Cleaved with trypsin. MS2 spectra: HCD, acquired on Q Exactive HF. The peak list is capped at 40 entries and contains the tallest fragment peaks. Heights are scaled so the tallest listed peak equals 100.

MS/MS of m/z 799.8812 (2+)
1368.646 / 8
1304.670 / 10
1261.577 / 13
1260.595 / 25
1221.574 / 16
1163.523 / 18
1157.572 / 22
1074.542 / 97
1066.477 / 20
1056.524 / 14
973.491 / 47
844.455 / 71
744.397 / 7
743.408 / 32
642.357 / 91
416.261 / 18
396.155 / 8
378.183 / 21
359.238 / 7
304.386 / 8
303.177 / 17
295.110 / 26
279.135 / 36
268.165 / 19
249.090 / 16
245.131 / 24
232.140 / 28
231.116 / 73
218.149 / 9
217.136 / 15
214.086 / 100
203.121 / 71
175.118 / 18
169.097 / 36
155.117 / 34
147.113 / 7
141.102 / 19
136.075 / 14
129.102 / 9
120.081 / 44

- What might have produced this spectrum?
  VMFM(ox)TETTPELAGR
ID confidence: very strong, 99%

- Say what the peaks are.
  120.081,immonium F
175.118,y1
203.121,a2
231.116,b2
232.140,y2
249.090,internal M(ox)T
295.110,internal FM(ox)
303.177,y3
378.183,b3
396.155,internal FM(ox)T
416.261,y4
642.357,y6
743.408,y7
844.455,y8
973.491,y9
1056.524,y10-H2O
1074.542,y10
1157.572,y11-CH4SO
1221.574,y11
1368.646,y12

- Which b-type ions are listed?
  b2 and b3.

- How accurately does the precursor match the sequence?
  The expected m/z is 799.8813, making the error -0.1 ppm.